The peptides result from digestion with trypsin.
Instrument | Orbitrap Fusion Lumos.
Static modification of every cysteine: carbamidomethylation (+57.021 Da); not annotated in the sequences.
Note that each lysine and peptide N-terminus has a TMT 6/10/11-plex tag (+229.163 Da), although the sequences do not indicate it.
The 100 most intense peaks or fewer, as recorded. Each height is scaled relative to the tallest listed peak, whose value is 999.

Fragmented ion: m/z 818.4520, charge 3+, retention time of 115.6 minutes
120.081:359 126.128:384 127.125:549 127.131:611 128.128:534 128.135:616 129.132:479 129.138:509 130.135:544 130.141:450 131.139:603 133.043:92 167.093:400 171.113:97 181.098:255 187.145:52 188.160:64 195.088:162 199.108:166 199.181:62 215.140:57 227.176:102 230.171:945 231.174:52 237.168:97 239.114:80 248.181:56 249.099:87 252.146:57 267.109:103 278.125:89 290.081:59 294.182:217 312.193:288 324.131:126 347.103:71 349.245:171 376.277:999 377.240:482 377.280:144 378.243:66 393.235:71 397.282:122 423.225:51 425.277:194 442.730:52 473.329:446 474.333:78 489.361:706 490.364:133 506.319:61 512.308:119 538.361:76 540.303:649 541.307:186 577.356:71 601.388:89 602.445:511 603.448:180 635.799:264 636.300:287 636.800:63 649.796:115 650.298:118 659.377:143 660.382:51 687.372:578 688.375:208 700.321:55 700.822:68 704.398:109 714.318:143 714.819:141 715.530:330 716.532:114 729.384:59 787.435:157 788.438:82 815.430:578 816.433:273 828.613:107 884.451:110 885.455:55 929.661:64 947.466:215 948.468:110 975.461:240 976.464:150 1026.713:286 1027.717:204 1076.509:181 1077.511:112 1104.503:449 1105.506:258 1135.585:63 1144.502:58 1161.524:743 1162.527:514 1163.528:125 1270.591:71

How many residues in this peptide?
Residue count: 16.

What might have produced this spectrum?
FYFQCEGHEPTLLLIK, very high, 99%

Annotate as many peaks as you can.
y1	376.277
y2	489.361
y3	602.445
y4	715.530
y5	828.613
y6	929.661
y7	1026.713
b1	377.240
b2	540.303
b3	687.372
b4	815.430
b5	975.461
b6	1104.503
b7	1161.524
b8^2	649.796
b9^2	714.318
b7-NH3	1144.502
a1	349.245
a2	512.308
a3	659.377
a4	787.435
a5	947.466
a6	1076.509
int GH-CO	167.093
int PT-CO	171.113
int PT-H2O	181.098
int TL-CO	187.145
int GH	195.088
int PT	199.108
int LL-CO	199.181
int TL	215.140
int LL	227.176
int HE-CO	239.114
int HE-H2O	249.099
int HE	267.109
int CE	290.081
int PTL-H2O	294.182
int PTL	312.193
int EGH	324.131
int CEG	347.103
int PTLL	425.277
int PTLLL	538.361
Imm-F	120.081
Imm-C(cam)	133.043
whole tag	230.171
reporter ion	126.128
reporter ion	127.125
reporter ion	127.131
reporter ion	128.128
reporter ion	128.135
reporter ion	129.132
reporter ion	129.138
reporter ion	130.135
reporter ion	130.141
reporter ion	131.139
whole tag isotope	231.174
y1 isotope	377.280
b1 isotope	378.243
y2 isotope	490.364
b2 isotope	541.307
y3 isotope	603.448
b8^2 isotope	650.298
a3 isotope	660.382
b3 isotope	688.375
b9^2 isotope	714.819
y4 isotope	716.532
a4 isotope	788.438
b4 isotope	816.433
a5 isotope	948.468
b5 isotope	976.464
y7 isotope	1027.717
a6 isotope	1077.511
b6 isotope	1105.506
b7 isotope	1162.527
b7 2nd isotope	1163.528

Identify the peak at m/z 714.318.
m/z: 714.318 | Ion: b9^2 | Description: the first 9 residues (FYFQCEGHE), charge 2+

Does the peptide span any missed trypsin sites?
Zero.

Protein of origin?
TBC1 domain family member 24 (Tbc1d24, Q3UUG6), residues 382 to 397.

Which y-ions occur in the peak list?
y1, y2, y3, y4, y5, y6 and y7.